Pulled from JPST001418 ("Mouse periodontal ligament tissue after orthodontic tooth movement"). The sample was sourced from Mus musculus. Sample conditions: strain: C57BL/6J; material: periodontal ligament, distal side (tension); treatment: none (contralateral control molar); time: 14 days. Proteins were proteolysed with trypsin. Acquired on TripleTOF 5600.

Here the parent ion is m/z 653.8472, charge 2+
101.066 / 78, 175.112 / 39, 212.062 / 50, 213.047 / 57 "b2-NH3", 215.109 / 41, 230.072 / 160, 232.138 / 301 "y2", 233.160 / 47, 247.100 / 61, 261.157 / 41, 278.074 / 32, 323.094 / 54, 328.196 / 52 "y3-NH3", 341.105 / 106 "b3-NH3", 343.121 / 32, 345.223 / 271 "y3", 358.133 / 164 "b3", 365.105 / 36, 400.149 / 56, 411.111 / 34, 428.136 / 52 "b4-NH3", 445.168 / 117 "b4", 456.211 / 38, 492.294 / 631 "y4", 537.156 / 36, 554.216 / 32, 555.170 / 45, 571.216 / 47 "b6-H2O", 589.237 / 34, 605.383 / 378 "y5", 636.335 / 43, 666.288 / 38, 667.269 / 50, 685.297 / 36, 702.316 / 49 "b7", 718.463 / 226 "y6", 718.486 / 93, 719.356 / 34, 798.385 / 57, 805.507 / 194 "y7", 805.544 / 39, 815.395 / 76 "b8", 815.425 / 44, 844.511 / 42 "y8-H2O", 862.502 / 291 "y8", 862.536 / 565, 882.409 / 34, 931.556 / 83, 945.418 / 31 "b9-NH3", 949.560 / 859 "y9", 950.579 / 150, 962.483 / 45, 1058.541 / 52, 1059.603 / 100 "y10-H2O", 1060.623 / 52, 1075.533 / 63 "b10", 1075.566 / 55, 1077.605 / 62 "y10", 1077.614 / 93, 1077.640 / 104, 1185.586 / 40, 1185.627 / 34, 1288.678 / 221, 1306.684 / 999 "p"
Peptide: DNQSGSLLFIGR (confidence 99%)
Modifications: none; Theoretical neutral mass: 1305.6677 Da; Backbone bonds with an ion: 9 of 11; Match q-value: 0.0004; Protein match: Serpin H1 (Serpinh1, P19324); Protein positions: 393-404; Protein's organism: Mus musculus; Precursor neutral mass: 1305.680 Da